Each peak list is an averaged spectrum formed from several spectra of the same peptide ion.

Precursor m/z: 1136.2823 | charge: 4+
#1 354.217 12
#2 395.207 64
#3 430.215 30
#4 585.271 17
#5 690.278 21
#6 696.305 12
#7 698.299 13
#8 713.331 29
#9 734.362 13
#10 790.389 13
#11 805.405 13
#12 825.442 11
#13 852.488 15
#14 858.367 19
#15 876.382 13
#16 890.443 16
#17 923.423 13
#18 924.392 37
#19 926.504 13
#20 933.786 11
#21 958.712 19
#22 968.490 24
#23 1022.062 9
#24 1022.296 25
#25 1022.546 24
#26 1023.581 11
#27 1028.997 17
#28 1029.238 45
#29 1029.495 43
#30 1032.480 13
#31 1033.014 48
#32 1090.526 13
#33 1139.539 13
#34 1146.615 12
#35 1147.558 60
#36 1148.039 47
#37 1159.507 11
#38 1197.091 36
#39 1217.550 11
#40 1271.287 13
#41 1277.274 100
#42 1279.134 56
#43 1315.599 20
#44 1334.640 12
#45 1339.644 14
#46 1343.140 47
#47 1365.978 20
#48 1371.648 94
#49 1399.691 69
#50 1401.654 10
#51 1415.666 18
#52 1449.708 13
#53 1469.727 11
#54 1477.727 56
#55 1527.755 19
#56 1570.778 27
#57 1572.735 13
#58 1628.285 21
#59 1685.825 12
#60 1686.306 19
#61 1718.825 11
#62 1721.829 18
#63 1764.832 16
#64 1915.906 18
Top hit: ANIMPGEPGFSADDSVGVLEYVNDEGVTVREEIKPEMGDYGR
Match probability: 0.90
Mods: none
Elemental formula: C195H301N51O70S2
Calculated mass: 4541.1003 Da
Bonds covered: 19 of 41
Peak annotations:
395.207 → y3
430.215 → b4
585.271 → internal PGEPGF
696.305 → b7-NH3
698.299 → y6
713.331 → b7
790.389 → y13²⁺
890.443 → y15²⁺
924.392 → y8
968.490 → y17²⁺
1033.014 → y18²⁺
1090.526 → y19²⁺
1147.558 → y20²⁺
1197.091 → y21²⁺
1277.274 → y35³⁺
1334.640 → y23-NH3²⁺
1343.140 → y23²⁺
1371.648 → y38³⁺
1399.691 → y24²⁺
1477.727 → y26²⁺
1570.778 → y28²⁺
1628.285 → y29²⁺
1685.825 → y30²⁺
1686.306 → y30²⁺+i
1764.832 → y32²⁺

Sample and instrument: The sample was obtained from Escherichia coli. Fragmentation: HCD.